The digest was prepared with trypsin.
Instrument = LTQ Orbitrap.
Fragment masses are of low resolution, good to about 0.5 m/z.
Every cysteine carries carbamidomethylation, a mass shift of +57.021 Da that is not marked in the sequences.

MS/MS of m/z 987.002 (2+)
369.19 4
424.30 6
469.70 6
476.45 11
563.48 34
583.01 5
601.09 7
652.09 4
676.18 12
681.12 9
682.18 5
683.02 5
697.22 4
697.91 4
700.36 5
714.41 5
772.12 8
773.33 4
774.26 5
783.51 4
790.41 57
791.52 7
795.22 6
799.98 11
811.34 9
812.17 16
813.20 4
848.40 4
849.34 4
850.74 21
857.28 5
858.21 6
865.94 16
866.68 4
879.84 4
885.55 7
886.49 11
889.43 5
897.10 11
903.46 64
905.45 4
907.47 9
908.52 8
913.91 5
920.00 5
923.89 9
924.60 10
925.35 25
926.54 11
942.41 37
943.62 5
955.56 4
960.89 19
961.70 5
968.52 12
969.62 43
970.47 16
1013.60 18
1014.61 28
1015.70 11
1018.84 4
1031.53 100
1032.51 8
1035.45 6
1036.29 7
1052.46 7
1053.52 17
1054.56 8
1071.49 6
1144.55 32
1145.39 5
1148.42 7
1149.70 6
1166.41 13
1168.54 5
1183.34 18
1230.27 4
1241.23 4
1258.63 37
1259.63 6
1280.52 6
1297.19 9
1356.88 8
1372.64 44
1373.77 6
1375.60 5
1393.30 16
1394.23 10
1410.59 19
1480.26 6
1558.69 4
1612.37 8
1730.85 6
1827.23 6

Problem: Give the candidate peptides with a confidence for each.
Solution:
* LEDGWNNIQLNLSDLTK - 0.99

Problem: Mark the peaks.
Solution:
476.45 → y4
563.48 → y5
601.09 → b5
676.18 → y6
697.22 → b6-H2O
790.41 → y7
791.52 → y7 iso1
811.34 → b7-H2O
812.17 → b7-NH3
813.20 → b7-NH3 iso1
865.94 → y15(2+)
885.55 → y8-H2O
886.49 → y8-NH3
903.46 → y8
925.35 → b8-NH3
926.54 → b8-NH3 iso1
942.41 → b8
1013.60 → y9-H2O
1014.61 → y9-NH3
1015.70 → y9-NH3 iso1
1031.53 → y9
1032.51 → y9 iso1
1052.46 → b9-H2O
1053.52 → b9-NH3
1054.56 → b9-NH3 iso1
1144.55 → y10
1145.39 → y10 iso1
1166.41 → b10-NH3
1183.34 → b10
1258.63 → y11
1259.63 → y11 iso1
1280.52 → b11-NH3
1372.64 → y12
1373.77 → y12 iso1
1410.59 → b12
1558.69 → y13
1730.85 → y15

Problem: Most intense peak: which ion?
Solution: That peak, m/z 1031.53, is y9: the last 9 residues (QLNLSDLTK), charge 1+.